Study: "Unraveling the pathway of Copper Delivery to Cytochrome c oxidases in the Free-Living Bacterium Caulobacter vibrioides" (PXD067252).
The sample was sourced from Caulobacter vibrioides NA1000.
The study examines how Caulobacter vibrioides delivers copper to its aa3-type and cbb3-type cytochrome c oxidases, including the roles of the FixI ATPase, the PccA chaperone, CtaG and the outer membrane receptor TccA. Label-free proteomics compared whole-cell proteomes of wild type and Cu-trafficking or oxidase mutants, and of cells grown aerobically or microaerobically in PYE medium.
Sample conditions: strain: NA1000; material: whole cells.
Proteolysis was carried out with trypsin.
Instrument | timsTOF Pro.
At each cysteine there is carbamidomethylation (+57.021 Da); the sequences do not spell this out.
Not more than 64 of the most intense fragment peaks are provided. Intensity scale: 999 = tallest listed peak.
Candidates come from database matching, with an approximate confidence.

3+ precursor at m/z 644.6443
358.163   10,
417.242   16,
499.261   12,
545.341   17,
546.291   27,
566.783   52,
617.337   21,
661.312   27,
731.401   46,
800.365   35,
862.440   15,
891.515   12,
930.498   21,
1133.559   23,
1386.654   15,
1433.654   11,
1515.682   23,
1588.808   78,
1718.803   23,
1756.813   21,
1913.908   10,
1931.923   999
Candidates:
1. GRDAVWDSDRIDEIER (strong, 90%)
Formula: C80H126N26O30 | Bond coverage: 7 of 15 | Observed mass: 1930.911 Da
Annotation:
prec: 1931.923
y9^2: 566.783
b7: 800.365
y4: 546.291
y5: 661.312
y14: 1718.803
b13: 1515.682
y7: 930.498
y3: 417.242
b12: 1386.654
b5: 499.261
y11: 1433.654